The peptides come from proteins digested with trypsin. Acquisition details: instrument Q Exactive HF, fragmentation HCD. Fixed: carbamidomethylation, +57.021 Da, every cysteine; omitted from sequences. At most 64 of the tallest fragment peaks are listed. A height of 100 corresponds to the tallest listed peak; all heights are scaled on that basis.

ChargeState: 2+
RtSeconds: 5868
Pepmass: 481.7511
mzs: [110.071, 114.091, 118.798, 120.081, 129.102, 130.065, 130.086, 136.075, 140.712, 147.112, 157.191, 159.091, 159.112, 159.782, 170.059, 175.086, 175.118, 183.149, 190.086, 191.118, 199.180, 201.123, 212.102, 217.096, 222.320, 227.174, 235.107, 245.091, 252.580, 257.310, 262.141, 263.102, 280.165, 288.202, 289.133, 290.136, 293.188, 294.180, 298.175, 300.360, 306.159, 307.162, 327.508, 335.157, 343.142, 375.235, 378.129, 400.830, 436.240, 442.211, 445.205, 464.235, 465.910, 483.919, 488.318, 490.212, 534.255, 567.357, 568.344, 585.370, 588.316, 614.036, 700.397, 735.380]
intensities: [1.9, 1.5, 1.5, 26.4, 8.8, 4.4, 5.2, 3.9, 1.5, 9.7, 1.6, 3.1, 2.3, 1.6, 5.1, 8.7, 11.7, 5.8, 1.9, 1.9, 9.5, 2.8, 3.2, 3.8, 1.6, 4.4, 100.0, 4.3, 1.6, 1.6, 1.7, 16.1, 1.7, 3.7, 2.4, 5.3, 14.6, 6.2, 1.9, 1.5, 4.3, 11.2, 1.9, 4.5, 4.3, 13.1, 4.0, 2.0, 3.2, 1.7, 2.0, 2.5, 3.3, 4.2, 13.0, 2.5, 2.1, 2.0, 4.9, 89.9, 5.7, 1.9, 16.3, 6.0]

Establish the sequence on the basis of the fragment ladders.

Neutral mass 961.488 Da (precursor m/z 481.7511, 2+).

In the y series, reading runs from the C-terminus and begins at water plus a proton (19.018):
y1 175.118: +156.100 = R
y2 288.202: +113.084 = L/I
y3 375.235: +87.033 = S
y4 488.318: +113.083 = L/I
y5 585.370: +97.052 = P
y6 700.397: +115.027 = D
Final y -> MH+: 262.10 = perhaps D + F, or M + M (order unknown)

In the b series, reading runs from the N-terminus and begins at a proton (1.007):
b2 263.102: +262.095 = perhaps D + F, or M + M (order unknown)
b3 378.129: +115.027 = D

Sequence with mass gaps: [262.095 Da]DPLSLR. Each L may be isoleucine.

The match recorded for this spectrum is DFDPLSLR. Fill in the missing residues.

DF weighs 262.095, for the gap of 262.095.
Total: 961.487 Da calculated, 961.488 Da from the precursor.

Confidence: very strong
Assignments:
a2	235.107
y5	585.370
immonium F	120.081
y6	700.397
b2	263.102
y5++	293.188
y3	375.235
y4	488.318
y1	175.118
y5-NH3	568.344
b2-H2O	245.091
b3	378.129
y2	288.202
internal-LS	201.123
y5-H2O	567.357
internal-PLS	298.175
internal-PLS-H2O	280.165